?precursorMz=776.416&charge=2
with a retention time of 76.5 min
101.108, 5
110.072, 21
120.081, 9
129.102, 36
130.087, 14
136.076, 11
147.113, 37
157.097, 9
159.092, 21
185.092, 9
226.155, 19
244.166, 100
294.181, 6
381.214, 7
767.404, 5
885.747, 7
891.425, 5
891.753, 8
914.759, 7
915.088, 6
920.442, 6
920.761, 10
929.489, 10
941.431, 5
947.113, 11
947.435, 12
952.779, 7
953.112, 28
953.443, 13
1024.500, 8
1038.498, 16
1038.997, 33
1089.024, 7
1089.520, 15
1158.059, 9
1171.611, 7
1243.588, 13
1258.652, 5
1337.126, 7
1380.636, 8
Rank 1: TLQRDCLVLESFK
Posterior probability: 0.90
Not ruled out: nothing close
PTMs: none
Chemical formula: C68H114N18O21S
Theoretical neutral mass: 1550.8127 Da
Cleavages seen: 4 of 12
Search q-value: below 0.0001
From protein: Phosphatidylinositol 4-phosphate 5-kinase type-1 gamma (Pip5k1c, O70161)
Species: Mus musculus
Precursor neutral mass: 1550.817 Da
Explained peaks:
101.108, 5 imm. K
110.072, 21 n/a
120.081, 9 imm. F
129.102, 36 y1-H2O
130.087, 14 y1-NH3
136.076, 11 n/a
147.113, 37 y1
157.097, 9 n/a
159.092, 21 n/a
185.092, 9 n/a
226.155, 19 n/a
244.166, 100 n/a
294.181, 6 y2
381.214, 7 y3
767.404, 5 prec-H2O^2
885.747, 7 n/a
891.425, 5 n/a
891.753, 8 n/a
914.759, 7 n/a
915.088, 6 n/a
920.442, 6 n/a
920.761, 10 n/a
929.489, 10 b8
941.431, 5 n/a
947.113, 11 n/a
947.435, 12 n/a
952.779, 7 n/a
953.112, 28 n/a
953.443, 13 n/a
1024.500, 8 n/a
1038.498, 16 n/a
1038.997, 33 n/a
1089.024, 7 n/a
1089.520, 15 n/a
1158.059, 9 n/a
1171.611, 7 b10
1243.588, 13 n/a
1258.652, 5 b11
1337.126, 7 n/a
1380.636, 8 n/a

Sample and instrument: Taxonomy: Mus musculus. Proteins were digested with trypsin. For these measurements the instrument was Q Exactive HF and fragmentation was done by HCD.